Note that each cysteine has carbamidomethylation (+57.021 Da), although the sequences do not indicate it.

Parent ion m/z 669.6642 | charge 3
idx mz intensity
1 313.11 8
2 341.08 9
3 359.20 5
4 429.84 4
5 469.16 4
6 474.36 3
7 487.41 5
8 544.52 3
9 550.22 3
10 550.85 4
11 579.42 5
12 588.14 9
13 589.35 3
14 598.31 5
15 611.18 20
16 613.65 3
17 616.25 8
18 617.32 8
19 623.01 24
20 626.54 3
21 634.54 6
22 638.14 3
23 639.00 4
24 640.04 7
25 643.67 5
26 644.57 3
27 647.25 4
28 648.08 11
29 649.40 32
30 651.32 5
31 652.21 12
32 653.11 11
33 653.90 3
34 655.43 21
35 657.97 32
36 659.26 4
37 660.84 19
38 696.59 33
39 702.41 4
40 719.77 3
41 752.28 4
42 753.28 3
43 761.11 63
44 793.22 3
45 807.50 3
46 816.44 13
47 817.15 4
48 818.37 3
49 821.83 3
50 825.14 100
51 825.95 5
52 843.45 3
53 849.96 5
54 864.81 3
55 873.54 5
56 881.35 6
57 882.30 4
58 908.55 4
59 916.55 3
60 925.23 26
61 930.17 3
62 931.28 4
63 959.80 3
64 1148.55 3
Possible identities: {"[Carbamyl]-DSLQEFSNANRLDLVDK": "fairly high, 85%", "something unlisted": "very low, 15%"}
Mods: carbamylation on the N-terminus
Chemical formula: C84H135N25O32
Theoretical neutral mass: 2005.9705 Da
Mass error: +0.1 ppm
Bonds covered: 8 of 16
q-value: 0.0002
Observed mass: 2005.971 Da
Assigned peaks: 341.08: b3-H2O | 359.20: b3 | 469.16: b4-H2O | 474.36: y4 | 579.42: y10^2 | 588.14: y15^3 or a5 | 598.31: b5-H2O | 611.18: y16-H2O^3 | 616.25: b5 | 623.01: y11^2 | 696.59: y12^2 | 702.41: y6 | 761.11: y13^2 | 825.14: y14^2 | 925.23: y16^2

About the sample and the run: The origin of the sample is Bacillus subtilis subsp. subtilis str. 168. Sample details: strain: 168 trp+; material: cells; extract: Lys-C digest; method: LTQ Orbitrap Elite, CID. Fragmentation mode: CID. The fragment scans are low resolution (about ±0.5 m/z).